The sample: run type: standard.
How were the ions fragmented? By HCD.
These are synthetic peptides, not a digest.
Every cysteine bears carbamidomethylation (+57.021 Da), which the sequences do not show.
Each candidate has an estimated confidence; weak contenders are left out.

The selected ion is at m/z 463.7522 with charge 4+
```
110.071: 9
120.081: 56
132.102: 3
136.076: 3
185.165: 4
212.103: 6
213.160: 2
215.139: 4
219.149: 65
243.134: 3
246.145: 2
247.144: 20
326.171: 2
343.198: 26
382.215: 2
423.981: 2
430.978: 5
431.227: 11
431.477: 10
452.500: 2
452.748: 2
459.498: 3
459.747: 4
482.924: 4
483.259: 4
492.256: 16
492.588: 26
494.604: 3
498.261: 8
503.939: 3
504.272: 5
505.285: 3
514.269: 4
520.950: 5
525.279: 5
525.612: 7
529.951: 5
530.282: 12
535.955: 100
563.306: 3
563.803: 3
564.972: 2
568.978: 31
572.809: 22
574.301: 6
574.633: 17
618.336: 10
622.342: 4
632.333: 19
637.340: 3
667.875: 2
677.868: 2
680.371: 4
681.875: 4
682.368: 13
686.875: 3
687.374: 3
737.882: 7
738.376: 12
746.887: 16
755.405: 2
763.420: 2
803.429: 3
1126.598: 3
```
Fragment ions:
mz,ion
132.102,y1 +L
246.145,y2 +N
343.198,y3 +P
680.371,y6 +TVH
682.368,y11++
746.887,y12++ +E
498.261,y12+++
803.429,y13++ +L
535.955,y13+++
568.978,y14+++ +V
247.144,b2 +FV
505.285,b8++
637.340,b10++ +YT
686.875,b11++ +V
755.405,b12++ +H
503.939,b12+++
574.301,b14+++ +PN
326.171,y3-NH3
737.882,y12-H2O++
738.376,y12-NH3++
677.868,b11-H2O++
219.149,a2
459.498,precursor-NH3++++
185.165,int. VL-CO
212.103,int. PN
213.160,int. VL
215.139,int. LE-CO
243.134,int. LE
110.071,imm H
120.081,imm F
136.076,imm Y
459.747,precursor-NH3++++ M+1
504.272,b12+++ M+1
687.374,b11++ M+1
Leading candidate: FVLENLRHYTVHPNL
Assignment confidence: 99%
Other contenders: n/a
Mods: none